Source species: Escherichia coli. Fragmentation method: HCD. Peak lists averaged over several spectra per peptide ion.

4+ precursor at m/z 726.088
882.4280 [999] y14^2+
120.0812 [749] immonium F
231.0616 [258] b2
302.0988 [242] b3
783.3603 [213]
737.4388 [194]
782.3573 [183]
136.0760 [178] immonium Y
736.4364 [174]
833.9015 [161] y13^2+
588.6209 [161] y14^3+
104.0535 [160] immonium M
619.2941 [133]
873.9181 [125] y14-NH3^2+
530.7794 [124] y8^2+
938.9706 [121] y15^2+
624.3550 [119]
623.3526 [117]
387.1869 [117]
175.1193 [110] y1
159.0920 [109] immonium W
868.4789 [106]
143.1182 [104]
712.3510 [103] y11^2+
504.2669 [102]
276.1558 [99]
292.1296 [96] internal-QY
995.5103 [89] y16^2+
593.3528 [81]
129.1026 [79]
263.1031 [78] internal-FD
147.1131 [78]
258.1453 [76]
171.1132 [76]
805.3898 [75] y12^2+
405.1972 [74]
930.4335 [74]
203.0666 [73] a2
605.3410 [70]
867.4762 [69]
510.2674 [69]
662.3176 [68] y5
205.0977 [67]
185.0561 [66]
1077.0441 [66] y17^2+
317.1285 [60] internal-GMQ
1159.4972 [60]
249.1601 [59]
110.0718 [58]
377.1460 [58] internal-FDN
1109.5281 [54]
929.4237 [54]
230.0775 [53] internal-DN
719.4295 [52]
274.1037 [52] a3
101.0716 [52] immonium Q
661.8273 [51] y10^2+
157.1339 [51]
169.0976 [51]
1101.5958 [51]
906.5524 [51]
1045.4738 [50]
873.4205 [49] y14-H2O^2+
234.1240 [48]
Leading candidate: DDAMGMQYLIPGWTFDNKRPC[Carbamidomethyl]MVR
Probability correct: 0.99
PTMs: carbamidomethylation on C21
Chemical formula: C126H193N35O36S4
Theoretical neutral mass: 2900.3230 Da
Explained intensity: 59%
Bond coverage: 13 of 23
From protein: Glucarate dehydratase (gudD, P0AES2)
Location: 423-446
Species: Escherichia coli